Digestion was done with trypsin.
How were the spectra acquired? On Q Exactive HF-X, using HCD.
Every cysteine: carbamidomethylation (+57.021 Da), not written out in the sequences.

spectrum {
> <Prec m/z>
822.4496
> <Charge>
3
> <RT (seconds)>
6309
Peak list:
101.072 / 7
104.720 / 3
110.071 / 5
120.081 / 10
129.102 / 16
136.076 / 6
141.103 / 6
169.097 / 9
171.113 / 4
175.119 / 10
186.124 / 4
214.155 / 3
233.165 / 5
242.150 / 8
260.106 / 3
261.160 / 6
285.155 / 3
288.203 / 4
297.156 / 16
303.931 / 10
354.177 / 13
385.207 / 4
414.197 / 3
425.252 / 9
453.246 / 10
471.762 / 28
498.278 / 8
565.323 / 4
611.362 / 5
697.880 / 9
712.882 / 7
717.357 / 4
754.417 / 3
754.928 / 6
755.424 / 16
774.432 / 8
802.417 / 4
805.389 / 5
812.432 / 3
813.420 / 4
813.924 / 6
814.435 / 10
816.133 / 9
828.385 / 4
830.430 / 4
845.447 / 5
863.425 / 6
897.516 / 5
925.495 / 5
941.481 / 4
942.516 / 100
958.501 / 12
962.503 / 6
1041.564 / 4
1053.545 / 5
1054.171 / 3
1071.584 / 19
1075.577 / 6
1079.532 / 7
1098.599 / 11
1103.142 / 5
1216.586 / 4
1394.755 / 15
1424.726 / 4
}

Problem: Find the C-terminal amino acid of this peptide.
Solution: It is arginine (R).

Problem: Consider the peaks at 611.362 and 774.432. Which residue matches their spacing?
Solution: The residue matching the gap of 163.070 is tyrosine (Y), residue mass 163.063.

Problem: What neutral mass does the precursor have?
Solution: 2464.327 Da [(m/z − 1.00728) × 3].

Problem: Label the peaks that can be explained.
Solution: [(175.119, "y1 +R"), (498.278, "y4 +SVH"), (611.362, "y5 +L"), (774.432, "y6 +Y"), (942.516, "y8 +PA"), (471.762, "y8^2"), (1098.599, "y10 +GV"), (1394.755, "y13 +PAQ"), (697.880, "y13^2"), (754.417, "y14^2 +I"), (171.113, "b2 +LG"), (385.207, "b4 +VD"), (717.357, "b8"), (830.430, "b9 +L"), (958.501, "b10 +Q"), (1071.584, "b11 +I"), (925.495, "y8-17"), (812.432, "b9-18"), (941.481, "b10-17"), (141.103, "PA-28 internal"), (169.097, "PA internal"), (214.155, "LQ-28 internal"), (233.165, "FL-28 internal"), (242.150, "LQ internal"), (261.160, "FL internal"), (285.155, "QGV internal"), (297.156, "PAQ internal"), (354.177, "PAQG internal"), (453.246, "PAQGV internal"), (101.072, "immonium Q"), (110.071, "immonium H"), (120.081, "immonium F"), (136.076, "immonium Y")]

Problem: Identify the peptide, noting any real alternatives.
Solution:
1. LGVDGAGFLQIPAQGVPAYLSVHR	confident

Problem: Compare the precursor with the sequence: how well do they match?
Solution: We calculate m/z 822.4482, so the error is +1.7 ppm.

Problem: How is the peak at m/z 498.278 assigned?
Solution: That's y4 at m/z 498.278, in other words the last 4 residues (SVHR), charge 1+.

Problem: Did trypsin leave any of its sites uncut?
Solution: Count: 0.

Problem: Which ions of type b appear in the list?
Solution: b2, b4, b8, b9, b10 and b11.